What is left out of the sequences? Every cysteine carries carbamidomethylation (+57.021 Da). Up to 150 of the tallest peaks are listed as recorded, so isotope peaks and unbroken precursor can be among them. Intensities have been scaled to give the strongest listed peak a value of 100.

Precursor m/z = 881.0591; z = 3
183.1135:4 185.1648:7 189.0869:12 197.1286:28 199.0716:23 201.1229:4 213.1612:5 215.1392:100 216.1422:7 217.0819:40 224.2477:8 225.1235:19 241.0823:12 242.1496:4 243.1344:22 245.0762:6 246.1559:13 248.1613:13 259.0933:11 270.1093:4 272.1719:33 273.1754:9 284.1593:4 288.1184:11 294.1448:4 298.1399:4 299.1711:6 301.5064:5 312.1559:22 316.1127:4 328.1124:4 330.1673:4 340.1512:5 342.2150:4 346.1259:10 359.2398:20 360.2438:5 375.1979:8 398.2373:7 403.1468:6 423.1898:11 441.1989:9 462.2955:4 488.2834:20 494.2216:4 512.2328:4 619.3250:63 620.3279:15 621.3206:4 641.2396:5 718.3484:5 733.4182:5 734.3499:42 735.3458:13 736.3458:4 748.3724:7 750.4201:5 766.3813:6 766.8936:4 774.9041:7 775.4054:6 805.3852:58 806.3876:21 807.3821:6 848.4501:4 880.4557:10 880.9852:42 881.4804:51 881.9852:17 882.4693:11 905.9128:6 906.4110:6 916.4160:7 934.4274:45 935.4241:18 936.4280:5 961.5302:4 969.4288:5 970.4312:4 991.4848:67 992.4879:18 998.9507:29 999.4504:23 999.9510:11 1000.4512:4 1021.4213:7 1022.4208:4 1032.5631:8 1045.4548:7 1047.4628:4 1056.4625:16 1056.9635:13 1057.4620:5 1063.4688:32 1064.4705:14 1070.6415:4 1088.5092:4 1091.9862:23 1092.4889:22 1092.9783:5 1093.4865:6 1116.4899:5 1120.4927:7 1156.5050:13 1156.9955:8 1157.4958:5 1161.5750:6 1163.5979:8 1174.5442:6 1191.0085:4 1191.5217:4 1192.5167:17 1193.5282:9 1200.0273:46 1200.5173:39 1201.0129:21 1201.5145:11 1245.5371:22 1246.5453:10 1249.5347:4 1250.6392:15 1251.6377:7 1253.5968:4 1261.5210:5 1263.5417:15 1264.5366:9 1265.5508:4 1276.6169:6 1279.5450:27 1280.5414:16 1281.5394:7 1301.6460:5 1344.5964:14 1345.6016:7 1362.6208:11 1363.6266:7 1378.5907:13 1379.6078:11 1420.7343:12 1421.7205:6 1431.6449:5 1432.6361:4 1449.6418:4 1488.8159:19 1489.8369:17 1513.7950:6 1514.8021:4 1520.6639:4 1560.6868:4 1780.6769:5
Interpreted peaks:
y2: 246.1559
y3: 359.2398
y4: 488.2834
y5: 619.3250
y6: 734.3499
y7: 805.3852
y8: 934.4274
y9: 1063.4688
y10: 1192.5167
y11: 1279.5450
y15++: 905.9128
y17++: 998.9507
y18++: 1056.4625
y19++: 1091.9862
y20++: 1156.5050
y21++: 1200.0273
b2: 243.1344
b3: 330.1673
b9++: 494.2216
b11: 1263.5417
b12: 1362.6208
b13: 1449.6418
y3-NH3: 342.2150
y8-H2O: 916.4160
y9-H2O: 1045.4548
y11-H2O: 1261.5210
y18-H2O++: 1047.4628
y21-H2O++: 1191.0085
b2-H2O: 225.1235
b3-H2O: 312.1559
b4-H2O: 441.1989
b5-H2O: 512.2328
b9-H2O: 969.4288
b10-H2O: 1116.4899
b11-H2O: 1245.5371
b12-H2O: 1344.5964
b13-H2O: 1431.6449
b14-H2O: 1560.6868
a2: 215.1392
int(LS-H2O): 183.1135
int(SE-CO): 189.0869
int(SE-H2O): 199.0716
int(LS): 201.1229
int(SE): 217.0819
int(EE-H2O): 241.0823
int(EE): 259.0933
int(SEA-H2O): 270.1093
int(SEA): 288.1184
int(EAD): 316.1127
int(SEE-H2O): 328.1124
int(SEE): 346.1259
int(SEAD): 403.1468
a2 isotope: 216.1422
y3 isotope: 360.2438
y5 isotope: 620.3279
y7 isotope: 806.3876
y15++ isotope: 906.4110
y8 isotope: 935.4241
y8 2nd isotope: 936.4280
b9-H2O isotope: 970.4312
y17++ isotope: 999.4504
y17++ 2nd isotope: 999.9510
y17++ 3rd isotope: 1000.4512
y18++ isotope: 1056.9635
y18++ 2nd isotope: 1057.4620
y9 isotope: 1064.4705
y19++ isotope: 1092.4889
y10 isotope: 1193.5282
b11-H2O isotope: 1246.5453
b11 isotope: 1264.5366
b11 2nd isotope: 1265.5508
y11 isotope: 1280.5414
y11 2nd isotope: 1281.5394
b12-H2O isotope: 1345.6016
b12 isotope: 1363.6266
b13-H2O isotope: 1432.6361
Likeliest peptide: ELSEADGERFEVSEEEADMELAR
Confidence: 0.99
PTMs: none; Chemical formula: C108H169N29O46S; Calculated monoisotopic mass: 2640.1497 Da; Backbone bonds with an ion: 18 of 22; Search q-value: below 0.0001
Further peaks fit a co-eluting peptide: VLQGLSMAIDRDTITK/2 at m/z 880.99, with b2 213.1612, y2 248.1613, b4 398.2373, y4 462.2955, y6 733.4182, y7 848.4501, y8 961.5302, y9 1032.5631, y11 1250.6392, b14 1513.7950

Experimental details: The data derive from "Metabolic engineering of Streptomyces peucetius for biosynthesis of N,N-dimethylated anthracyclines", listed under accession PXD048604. Source organism: Streptomyces peucetius subsp. caesius. The digestion used trypsin. Instrument: Q Exactive HF, HCD.